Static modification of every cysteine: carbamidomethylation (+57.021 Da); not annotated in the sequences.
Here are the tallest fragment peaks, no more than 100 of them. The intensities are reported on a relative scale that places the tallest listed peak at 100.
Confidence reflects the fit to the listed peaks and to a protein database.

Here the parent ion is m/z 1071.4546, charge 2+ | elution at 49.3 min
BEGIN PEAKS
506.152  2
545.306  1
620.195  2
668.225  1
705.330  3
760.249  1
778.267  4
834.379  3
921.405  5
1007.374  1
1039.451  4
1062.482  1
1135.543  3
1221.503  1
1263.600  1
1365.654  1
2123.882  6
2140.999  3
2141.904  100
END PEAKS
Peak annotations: 545.306 y5; 705.330 y6 +C; 834.379 y7 +E; 921.405 y8 +S; 1135.543 y10 +TL; 1263.600 y11 +Q; 506.152 b5; 620.195 b6 +N; 778.267 b8 +SA; 1007.374 b10 +TQ; 1221.503 b12 +TL; 760.249 b8-18; 1039.451 precursor-64^2+; 2141.904 precursor
Assignment: M[Oxidation]GDDANSATQTLSECEAGLR, high
Elemental formula: C82H136N26O37S2; Mass error: -2.6 ppm; Matched intensity: 91%; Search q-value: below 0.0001; Stretches of unproven order: M1-A5, S7-A8, T11-L12, E16-R20

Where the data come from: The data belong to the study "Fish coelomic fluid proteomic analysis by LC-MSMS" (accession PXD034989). Proteolytic enzyme: trypsin. Instrument = timsTOF Pro.